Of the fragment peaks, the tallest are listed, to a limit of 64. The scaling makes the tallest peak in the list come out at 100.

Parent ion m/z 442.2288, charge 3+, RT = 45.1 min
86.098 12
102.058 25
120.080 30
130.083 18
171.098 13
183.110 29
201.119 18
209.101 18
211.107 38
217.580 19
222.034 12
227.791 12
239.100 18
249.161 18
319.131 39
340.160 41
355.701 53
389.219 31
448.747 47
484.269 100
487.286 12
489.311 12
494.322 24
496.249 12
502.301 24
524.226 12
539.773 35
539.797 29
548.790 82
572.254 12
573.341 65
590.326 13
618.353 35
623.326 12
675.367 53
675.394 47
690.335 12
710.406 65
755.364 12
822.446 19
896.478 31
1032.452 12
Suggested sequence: EVEAWHALVDR
How sure: very high, 99%
Other contenders: none close
PTMs: none
Theoretical neutral mass: 1323.6571 Da
Share of listed intensity explained: 56%
Bond coverage: 7 of 10
Source protein: Small ribosomal subunit protein bS6 (rpsF, P56013)
Location: 98-108
Fragment ions: 86.10: immonium L/I, 102.06: a1, 201.12: a2, 211.11: b2-18, 340.16: b3-18, 355.70: y6^2, 389.22: y3, 448.75: y7^2, 484.27: y8^2, 502.30: y4, 524.23: EAWH internal, 539.77: y9-18^2, 548.79: y9^2, 573.34: y5, 710.41: y6, 896.48: y7

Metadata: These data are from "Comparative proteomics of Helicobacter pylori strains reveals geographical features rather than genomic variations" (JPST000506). Recorded for this sample: organism: Helicobacter pylori. Protease used: trypsin.